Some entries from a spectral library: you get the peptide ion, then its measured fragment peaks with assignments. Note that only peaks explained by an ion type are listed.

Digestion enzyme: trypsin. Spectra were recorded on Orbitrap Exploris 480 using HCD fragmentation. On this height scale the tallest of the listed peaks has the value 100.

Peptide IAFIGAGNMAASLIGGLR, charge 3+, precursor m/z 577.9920
120.080 100 imm. F
129.113 22 imm. R
175.117 35 y1
185.128 41 b2
402.242 88 y4
515.323 92 y5
628.413 29 y6
715.437 36 y7
744.413 25 b8
786.476 63 y8
857.518 26 y9
ID confidence: 99%

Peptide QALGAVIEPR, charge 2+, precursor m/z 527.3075
172.107 23 a2
175.117 33 y1
182.091 36 b2-H2O
183.075 12 b2-NH3
200.101 29 b2
242.149 9 internal-ALG
255.144 13 y2-NH3
272.169 59 y2
295.174 8 b3-H2O
296.159 15 b3-NH3
313.185 16 b3
353.174 24 b4-NH3
401.211 15 y3
424.216 14 b5-NH3
514.296 35 y4
518.297 76 precursor-H2O++
523.283 8 b6-NH3
613.360 43 y5
684.406 27 y6
741.418 100 y7
764.418 7 b8-H2O
854.504 69 y8
ID confidence: 99%

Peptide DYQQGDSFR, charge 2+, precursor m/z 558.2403
136.074 25 imm. Y
158.091 7 y1-NH3
175.120 30 y1
251.101 100 a2
279.097 12 b2
322.186 9 y2
407.155 9 b3
409.216 30 y3
410.184 23 y7-H2O++
524.247 9 y4
581.266 53 y5
692.300 9 y6-NH3
709.319 57 y6
820.349 31 y7-NH3
837.380 34 y7
ID confidence: 99%